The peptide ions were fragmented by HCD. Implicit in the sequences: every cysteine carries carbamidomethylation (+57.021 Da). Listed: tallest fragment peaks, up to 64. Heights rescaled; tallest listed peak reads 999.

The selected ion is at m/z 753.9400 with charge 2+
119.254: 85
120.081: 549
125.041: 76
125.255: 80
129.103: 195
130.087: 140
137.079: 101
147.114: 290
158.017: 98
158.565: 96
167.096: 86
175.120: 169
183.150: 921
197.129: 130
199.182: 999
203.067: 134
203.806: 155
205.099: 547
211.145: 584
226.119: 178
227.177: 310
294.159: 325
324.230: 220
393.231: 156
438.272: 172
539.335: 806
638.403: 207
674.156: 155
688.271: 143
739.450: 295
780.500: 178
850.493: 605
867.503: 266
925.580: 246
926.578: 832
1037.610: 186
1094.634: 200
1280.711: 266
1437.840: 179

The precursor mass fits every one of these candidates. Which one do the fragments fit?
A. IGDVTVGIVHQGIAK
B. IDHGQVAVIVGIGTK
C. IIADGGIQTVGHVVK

C, IIADGGIQTVGHVVK. Matches (b and y ions) = 1 for A, 1 for B and 9 for C.

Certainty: secure, 99%
Labelled peaks:
  129.10 y1-H2O
  130.09 y1-NH3
  147.11 y1
  199.18 a2
  227.18 b2
  294.16 int. VGH
  539.34 y5
  638.40 y6
  739.45 y7
  850.49 y8-NH3
  867.50 y8
  1037.61 y10
  1094.63 y11
  1280.71 y13